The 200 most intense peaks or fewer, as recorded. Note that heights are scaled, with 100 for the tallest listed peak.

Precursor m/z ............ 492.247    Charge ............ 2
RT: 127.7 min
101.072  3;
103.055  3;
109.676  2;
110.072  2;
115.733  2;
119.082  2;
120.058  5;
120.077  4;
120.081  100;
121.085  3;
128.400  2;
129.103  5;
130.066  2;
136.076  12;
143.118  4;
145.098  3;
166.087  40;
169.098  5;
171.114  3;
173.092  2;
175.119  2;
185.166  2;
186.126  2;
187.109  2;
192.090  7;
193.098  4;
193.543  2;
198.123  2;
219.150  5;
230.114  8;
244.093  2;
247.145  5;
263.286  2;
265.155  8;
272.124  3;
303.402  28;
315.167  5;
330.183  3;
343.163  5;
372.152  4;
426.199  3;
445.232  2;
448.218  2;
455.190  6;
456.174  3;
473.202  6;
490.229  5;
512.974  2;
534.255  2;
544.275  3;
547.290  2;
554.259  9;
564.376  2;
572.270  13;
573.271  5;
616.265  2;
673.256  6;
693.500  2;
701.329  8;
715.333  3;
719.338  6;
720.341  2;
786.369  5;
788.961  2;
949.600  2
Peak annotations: 166.09 y1 +F, 265.16 y2 +V, 230.11 b2 +TQ, 473.20 b5 +AGD, 572.27 b6 +V, 719.34 b7 +F, 247.15 y2-H2O, 455.19 b5-H2O, 456.17 b5-NH3, 554.26 b6-H2O, 701.33 b7-H2O, 544.28 a6, 244.09 int AGD, 272.12 int GDV, 343.16 int AGDV, 372.15 int QAGD, 101.07 imm Q, 120.08 imm F, 121.09 imm F M+1, 573.27 b6 M+1, 720.34 b7 M+1
Hits:
* TQAGDVFVF (confident, 99%)
Modifications: none
Chemical formula: C46H66N10O14
Intensity explained: 59%
Cleavages seen: 5 of 8
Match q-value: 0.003
Observed mass: 982.479 Da
Residues whose order the peaks leave open: T1-Q2, A3-D5

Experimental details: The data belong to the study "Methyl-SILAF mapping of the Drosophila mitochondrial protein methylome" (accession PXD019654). Sample: Drosophila melanogaster. The proteins underwent trypsin digestion. Ion dissociation was performed by HCD.